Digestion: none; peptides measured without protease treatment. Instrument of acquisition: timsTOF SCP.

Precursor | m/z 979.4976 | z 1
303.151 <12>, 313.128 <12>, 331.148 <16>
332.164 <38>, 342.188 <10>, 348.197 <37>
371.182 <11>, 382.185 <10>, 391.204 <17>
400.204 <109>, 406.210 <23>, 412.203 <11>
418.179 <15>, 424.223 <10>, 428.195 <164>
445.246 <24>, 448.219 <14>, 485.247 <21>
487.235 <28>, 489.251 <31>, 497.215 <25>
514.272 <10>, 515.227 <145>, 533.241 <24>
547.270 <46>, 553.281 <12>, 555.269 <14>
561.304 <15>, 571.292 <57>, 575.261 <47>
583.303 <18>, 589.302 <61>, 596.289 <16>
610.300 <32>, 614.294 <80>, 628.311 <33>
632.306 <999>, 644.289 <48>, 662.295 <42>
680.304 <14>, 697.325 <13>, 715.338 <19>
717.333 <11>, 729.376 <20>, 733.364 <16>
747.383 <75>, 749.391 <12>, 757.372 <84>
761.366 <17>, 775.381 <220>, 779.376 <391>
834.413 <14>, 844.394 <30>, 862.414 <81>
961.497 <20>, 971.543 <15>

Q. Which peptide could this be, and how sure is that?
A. SIFPSGWSV
ID confidence: 99%

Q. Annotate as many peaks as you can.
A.
332.164  int FPS
348.197  b3
391.204  y3
418.179  int SGWS
428.195  int PSGW
445.246  b4
448.219  y4
514.272  b5-18
515.227  int PSGWS
561.304  a6
571.292  b6-18
589.302  b6
614.294  y6-18
632.306  y6
747.383  a7
757.372  b7-18
761.366  y7-18
775.381  b7
779.376  y7
834.413  a8
844.394  b8-18
862.414  b8